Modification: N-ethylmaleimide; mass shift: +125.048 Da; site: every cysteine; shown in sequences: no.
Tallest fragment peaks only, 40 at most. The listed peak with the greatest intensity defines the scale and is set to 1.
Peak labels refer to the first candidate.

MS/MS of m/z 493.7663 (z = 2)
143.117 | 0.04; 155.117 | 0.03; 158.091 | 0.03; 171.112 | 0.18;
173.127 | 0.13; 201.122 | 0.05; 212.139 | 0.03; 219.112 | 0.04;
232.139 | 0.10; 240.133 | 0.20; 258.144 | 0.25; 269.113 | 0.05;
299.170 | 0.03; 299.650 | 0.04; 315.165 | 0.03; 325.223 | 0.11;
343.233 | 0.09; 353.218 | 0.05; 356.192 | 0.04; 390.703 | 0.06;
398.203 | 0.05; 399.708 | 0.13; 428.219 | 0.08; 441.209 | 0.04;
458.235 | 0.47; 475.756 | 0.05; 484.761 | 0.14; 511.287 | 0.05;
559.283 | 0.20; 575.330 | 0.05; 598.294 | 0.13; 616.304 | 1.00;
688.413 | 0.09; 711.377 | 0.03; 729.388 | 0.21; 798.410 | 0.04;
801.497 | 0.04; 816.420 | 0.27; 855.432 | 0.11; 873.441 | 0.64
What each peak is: 232.139 y2 +GR; 458.235 y4 +PE; 559.283 y5 +T; 616.304 y6 +G; 729.388 y7 +L; 816.420 y8 +S; 873.441 y9 +G; 171.112 b2 +IG; 258.144 b3 +S; 158.091 y1-NH3; 441.209 y4-NH3; 598.294 y6-H2O; 299.650 y6-H2O++; 711.377 y7-H2O; 356.192 y7-H2O++; 798.410 y8-H2O; 399.708 y8-H2O++; 855.432 y9-H2O; 428.219 y9-H2O++; 240.133 b3-H2O; 353.218 b4-H2O; 511.287 b6-H2O; 143.117 a2; 484.761 prec-H2O++; 173.127 int. SL-CO; 201.122 int. SL; 315.165 int. GSLG
Interpretation: IGSLGTPEGR (confidence 99%)
Elemental formula: C41H71N13O15
Error: -1.2 ppm
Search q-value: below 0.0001
Observed mass: 985.518 Da
Cleavage: one end was not made by the enzyme
Order taken from the database: P7-E8, G9-R10

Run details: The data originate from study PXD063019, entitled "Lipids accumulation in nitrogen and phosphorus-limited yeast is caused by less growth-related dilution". The study covers Yarrowia lipolytica and Rhodotorula toruloides. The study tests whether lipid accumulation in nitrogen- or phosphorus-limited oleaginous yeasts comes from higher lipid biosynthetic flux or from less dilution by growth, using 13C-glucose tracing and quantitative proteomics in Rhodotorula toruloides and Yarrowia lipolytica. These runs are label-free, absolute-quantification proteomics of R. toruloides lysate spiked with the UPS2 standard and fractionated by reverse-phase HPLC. Sample conditions: strain: IFO0880; material: cells; method: label-free data-dependent acquisition, Orbitrap Fusion Lumos. The proteins underwent trypsin digestion. Ion dissociation was performed by HCD.